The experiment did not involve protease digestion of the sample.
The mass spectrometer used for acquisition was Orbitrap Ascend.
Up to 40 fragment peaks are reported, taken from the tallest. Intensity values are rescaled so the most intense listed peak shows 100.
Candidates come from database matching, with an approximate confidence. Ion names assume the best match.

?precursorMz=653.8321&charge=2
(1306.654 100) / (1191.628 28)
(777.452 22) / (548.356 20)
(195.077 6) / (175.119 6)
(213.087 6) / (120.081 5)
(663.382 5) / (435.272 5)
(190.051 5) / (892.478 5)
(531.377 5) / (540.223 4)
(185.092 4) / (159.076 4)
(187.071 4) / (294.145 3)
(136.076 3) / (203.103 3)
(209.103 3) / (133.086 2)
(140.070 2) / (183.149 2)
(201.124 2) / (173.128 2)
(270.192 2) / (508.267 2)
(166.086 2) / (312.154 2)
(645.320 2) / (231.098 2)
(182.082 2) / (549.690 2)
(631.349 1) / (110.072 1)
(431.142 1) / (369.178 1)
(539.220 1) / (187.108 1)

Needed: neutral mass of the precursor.
Neutral mass = 2 × (m/z − 1.00728) = 1305.650 Da.

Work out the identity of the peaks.
mz,ion
175.119,y1 +R
508.267,y3 +WF
777.452,y5 +LR
892.478,y6 +D
1191.628,y9 +AVE
187.071,b2 +DA
159.076,a2
645.320,precursor-NH3^2
1306.654,precursor
120.081,immonium F

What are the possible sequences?
DAVEDLRWFR
Confidence in the match: near certain, 99%
Other candidates: none in contention

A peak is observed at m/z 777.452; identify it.
Peak m/z 777.452 -> y5: the last 5 residues (LRWFR), charge 1+.

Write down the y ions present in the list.
y1, y3, y5, y6 and y9.

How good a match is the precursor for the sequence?
+2.3 ppm, based on a calculated m/z of 653.8306.